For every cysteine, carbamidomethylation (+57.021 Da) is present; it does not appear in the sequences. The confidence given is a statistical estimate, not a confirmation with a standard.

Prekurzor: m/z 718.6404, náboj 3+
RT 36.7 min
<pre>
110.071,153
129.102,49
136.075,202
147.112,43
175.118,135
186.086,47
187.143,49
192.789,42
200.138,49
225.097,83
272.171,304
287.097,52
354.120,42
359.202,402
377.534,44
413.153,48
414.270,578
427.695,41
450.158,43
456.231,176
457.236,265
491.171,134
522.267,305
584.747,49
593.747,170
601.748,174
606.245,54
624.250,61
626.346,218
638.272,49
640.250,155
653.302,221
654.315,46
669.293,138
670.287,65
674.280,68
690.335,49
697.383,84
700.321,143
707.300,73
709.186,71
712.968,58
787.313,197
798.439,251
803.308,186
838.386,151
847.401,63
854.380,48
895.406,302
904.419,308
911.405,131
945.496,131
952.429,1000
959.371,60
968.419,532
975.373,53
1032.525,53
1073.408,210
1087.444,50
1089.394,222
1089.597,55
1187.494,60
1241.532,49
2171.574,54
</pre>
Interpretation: HSMGPGGYGDNLGGGQM(ox)YSPR 65% or HSM(ox)GPGGYGDNLGGGQMYSPR 35%
The fragments leave the site open.
Protein's organism: Homo sapiens
Ion assignments (top candidate): 968.419 = y(9) | 359.202 = y(3) | 904.419 = y(9)-CH4SO | 522.267 = y(4) | 272.171 = y(2) | 1073.408 = b(11) | 136.075 = Imm-Y | 787.313 = b(8) | 593.747 = b(12)²⁺ | 110.071 = Imm-H | 669.293 = y(5) | 175.118 = y(1) | 911.405 = y(8) | 225.097 = b(2) | 670.287 = b(15)-H2O²⁺ | 847.401 = y(8)-CH4SO | 624.250 = b(7) | 959.371 = b(10) | 712.968 = precursor-NH3³⁺ | 606.245 = b(7)-H2O | 287.097 = int. GDN | 584.747 = b(12)-H2O²⁺ | 854.380 = y(7) | 413.153 = b(4) | 450.158 = int. YGDN | 427.695 = y(7)²⁺

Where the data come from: The sample is from Homo sapiens. The protease here was trypsin. For these spectra the fragmentation method was HCD.